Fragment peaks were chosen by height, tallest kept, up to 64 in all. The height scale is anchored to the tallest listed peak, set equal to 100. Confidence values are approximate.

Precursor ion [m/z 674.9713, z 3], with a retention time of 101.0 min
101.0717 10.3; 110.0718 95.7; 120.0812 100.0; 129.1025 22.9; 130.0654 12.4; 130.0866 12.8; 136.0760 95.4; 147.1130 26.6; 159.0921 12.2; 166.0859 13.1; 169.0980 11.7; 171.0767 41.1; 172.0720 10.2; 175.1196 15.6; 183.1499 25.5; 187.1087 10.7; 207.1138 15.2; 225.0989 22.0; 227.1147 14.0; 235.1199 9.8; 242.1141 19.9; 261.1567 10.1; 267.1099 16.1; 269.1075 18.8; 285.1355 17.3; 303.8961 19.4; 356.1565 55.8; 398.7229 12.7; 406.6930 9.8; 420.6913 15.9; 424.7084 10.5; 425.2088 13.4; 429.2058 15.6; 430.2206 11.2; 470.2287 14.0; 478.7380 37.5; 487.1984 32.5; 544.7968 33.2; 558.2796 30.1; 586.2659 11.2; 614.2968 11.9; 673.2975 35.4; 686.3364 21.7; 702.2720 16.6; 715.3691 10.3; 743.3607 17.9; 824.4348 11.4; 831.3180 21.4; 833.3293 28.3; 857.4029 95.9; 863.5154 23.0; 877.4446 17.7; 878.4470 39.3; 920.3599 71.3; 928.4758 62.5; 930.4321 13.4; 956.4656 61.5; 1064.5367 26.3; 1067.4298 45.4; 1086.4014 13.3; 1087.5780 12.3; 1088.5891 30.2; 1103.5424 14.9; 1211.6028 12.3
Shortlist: {"SRWQQGNVFSC(+57.02)SVMHEA": "confident"}
Monoisotopic mass: 2021.8836 Da | Explained intensity: 58% | Observed mass: 2021.892 Da | Order not shown by the fragments: S1-W3, H15-A17
Matched peaks: immonium Q = 101.07 | immonium H = 110.07 | immonium F = 120.08 | immonium W = 159.09 | int SV-H2O = 169.10 | int GN = 172.07 | int SV = 187.11 | b(2)-NH3 = 227.11 | int HE = 267.11 | int MH = 269.11 | y(3) = 356.16 | b(7)-NH3²⁺ = 420.69 | b(7)²⁺ = 429.21 | b(3) = 430.22 | b(8)-NH3²⁺ = 470.23 | b(8)²⁺ = 478.74 | y(4) = 487.20 | b(4) = 558.28 | y(5) = 586.27 | y(6) = 673.30 | b(5) = 686.34 | a(6) = 715.37 | b(6) = 743.36 | y(7) = 833.33 | b(7) = 857.40 | y(8) = 920.36 | a(8) = 928.48 | b(8) = 956.47 | y(9) = 1067.43 | b(9) = 1103.54

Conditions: Biological source: Homo sapiens. The sample: material: stimulated saliva; extract: LysC and trypsin digest; method: nano-LC C18 reversed phase, Q Exactive HF, top12 DDA HCD. The peptide ions were fragmented by HCD.